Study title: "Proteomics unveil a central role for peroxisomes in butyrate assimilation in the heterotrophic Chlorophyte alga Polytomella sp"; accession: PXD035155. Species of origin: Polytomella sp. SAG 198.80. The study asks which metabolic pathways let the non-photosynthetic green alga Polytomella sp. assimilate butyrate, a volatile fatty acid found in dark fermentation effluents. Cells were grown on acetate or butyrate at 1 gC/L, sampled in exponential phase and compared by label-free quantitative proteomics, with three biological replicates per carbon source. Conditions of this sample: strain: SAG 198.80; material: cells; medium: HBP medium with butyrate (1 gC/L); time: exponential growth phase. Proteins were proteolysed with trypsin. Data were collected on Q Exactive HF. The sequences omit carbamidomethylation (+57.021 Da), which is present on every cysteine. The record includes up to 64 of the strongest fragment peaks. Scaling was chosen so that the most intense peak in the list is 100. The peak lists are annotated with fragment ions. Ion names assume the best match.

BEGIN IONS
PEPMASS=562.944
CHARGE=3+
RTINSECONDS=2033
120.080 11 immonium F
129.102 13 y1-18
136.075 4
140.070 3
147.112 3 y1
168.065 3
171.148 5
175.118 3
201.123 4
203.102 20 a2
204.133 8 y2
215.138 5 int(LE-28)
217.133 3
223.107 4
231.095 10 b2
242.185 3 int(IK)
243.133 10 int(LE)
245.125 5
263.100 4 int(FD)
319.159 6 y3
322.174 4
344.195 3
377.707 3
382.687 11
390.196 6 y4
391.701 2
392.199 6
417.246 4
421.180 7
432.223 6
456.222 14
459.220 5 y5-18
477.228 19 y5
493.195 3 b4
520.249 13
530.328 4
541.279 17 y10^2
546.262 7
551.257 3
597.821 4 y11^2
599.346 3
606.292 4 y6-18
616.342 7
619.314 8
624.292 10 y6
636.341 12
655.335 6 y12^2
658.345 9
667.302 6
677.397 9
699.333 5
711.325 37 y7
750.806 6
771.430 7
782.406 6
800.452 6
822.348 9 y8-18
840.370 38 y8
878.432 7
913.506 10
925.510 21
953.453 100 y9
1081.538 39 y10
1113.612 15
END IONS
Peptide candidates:
- TEFDIKLESFSADGK (confidence 99%)
Mods: none | Share of listed intensity explained: 60% | Source protein: Ribosomal protein L7/L12 C-terminal domain-containing protein (PPAR00522_LOCUS6302, A0A7S0URM6) | Position in protein: 109-123 | Stretches of unproven order: T1-E2